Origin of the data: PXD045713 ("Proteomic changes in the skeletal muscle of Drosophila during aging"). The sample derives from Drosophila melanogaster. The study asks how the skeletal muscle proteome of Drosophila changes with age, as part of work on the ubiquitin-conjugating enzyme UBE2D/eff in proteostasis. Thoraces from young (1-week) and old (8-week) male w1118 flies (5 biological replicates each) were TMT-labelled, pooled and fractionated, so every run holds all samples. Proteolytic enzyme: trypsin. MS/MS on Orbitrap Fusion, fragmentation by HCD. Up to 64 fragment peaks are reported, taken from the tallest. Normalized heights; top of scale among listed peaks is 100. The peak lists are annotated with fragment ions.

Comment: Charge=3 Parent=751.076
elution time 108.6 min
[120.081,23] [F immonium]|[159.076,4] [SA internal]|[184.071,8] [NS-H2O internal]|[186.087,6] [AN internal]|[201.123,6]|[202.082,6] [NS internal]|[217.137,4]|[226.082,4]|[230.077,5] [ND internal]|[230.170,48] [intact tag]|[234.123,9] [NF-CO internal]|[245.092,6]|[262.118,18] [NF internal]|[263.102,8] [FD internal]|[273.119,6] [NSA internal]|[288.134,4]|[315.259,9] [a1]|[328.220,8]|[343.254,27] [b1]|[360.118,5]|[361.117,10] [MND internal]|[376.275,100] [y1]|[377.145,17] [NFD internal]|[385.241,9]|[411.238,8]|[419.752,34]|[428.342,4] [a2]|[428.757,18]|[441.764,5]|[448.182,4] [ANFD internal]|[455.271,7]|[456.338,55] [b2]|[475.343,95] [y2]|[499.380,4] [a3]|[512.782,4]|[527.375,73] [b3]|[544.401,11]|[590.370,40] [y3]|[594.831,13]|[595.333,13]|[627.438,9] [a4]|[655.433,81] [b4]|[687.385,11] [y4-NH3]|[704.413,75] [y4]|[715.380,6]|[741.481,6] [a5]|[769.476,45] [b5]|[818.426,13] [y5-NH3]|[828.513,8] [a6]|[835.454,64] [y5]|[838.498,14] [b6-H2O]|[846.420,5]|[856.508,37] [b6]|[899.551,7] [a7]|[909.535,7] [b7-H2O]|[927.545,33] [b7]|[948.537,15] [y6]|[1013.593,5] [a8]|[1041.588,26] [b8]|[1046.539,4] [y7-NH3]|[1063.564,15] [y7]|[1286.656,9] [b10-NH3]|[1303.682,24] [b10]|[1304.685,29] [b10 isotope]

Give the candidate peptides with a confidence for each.
(+229.16)-LLAQNSANFDIMNDVK(+229.16) 99%

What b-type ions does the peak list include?
b1, b2, b3, b4, b5, b6, b7, b8 and b10.

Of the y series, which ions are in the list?
y1, y2, y3, y4, y5, y6 and y7.